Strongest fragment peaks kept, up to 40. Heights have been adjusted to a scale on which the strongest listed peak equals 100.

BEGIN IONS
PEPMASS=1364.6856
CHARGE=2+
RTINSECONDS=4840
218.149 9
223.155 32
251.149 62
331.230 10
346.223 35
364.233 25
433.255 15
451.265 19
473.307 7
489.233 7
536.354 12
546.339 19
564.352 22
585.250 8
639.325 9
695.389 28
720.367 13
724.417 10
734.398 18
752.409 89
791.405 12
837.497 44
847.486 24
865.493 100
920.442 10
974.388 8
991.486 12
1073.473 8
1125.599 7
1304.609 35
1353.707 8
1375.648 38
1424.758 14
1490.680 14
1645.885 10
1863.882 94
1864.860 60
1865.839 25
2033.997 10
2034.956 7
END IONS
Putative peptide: HLLSLMGIPYLDAPSEAEASC[Carbamidomethyl]AALAK (prob. 0.99)
Modified residues: carbamidomethylation on C21 | Molecular formula: C120H194N30O38S2 | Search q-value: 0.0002 | Source protein: Flap endonuclease 1 (Fen1, P39749) | Location: 141-166 | Organism: Mus musculus
Marked peaks: {"218.149": "y2", "223.155": "a2", "251.149": "b2", "331.230": "y3", "346.223": "b3-H2O", "364.233": "b3", "433.255": "b4-H2O", "451.265": "b4", "473.307": "y5", "489.233": "int. PYLD", "536.354": "a5", "546.339": "b5-H2O", "564.352": "b5", "585.250": "int. PSEAEA", "695.389": "b6", "720.367": "y7", "724.417": "a7", "734.398": "b7-H2O", "752.409": "b7", "791.405": "y8", "837.497": "a8", "847.486": "b8-H2O", "865.493": "b8", "920.442": "y9", "991.486": "y10", "1125.599": "b10", "1304.609": "y13", "1353.707": "b12", "1375.648": "y14", "1424.758": "b13", "1490.680": "y15", "1863.882": "y18", "2033.997": "y20"}

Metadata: In terms of species, the sample is from Mus musculus. Experimental condition: material: male germ cells; fraction: fraction 4. Enzyme: trypsin. Fragment spectra were generated by HCD and measured on Q Exactive HF.